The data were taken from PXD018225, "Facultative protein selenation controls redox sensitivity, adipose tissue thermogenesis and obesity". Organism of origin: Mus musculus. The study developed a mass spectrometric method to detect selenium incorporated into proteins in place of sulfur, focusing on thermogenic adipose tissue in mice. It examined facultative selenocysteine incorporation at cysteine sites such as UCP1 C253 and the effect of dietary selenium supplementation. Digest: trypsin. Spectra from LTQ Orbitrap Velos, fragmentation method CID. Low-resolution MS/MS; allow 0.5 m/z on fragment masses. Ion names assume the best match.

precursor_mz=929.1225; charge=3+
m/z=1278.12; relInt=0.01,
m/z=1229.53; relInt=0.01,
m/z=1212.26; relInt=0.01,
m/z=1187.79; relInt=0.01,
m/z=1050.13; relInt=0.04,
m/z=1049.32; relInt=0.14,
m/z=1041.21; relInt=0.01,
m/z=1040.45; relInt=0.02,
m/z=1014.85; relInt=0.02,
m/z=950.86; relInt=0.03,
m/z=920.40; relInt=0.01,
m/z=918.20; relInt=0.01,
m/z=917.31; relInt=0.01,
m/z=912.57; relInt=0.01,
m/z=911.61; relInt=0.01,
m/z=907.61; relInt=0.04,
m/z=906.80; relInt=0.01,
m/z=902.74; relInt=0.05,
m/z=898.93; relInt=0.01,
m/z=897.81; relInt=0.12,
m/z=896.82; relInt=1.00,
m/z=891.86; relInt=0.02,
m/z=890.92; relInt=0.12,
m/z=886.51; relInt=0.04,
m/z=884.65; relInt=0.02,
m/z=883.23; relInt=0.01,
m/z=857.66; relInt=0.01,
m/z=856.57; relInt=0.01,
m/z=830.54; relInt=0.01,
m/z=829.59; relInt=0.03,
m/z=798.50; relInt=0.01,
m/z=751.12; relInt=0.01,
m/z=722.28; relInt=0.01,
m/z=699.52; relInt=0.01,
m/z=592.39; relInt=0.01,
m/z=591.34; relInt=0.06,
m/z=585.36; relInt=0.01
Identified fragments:
591.34  y5
907.61  y16++
829.59  b14++
950.86  b16++
1049.32  b18-H3PO4++
896.82  prec-H3PO4+++
592.39  y5 isotope
Sequence: [+229.1629]-TARPFGIQSPGTSQIEQS[+79.9663]PMMGR
Match confidence: 70%
Other contenders: none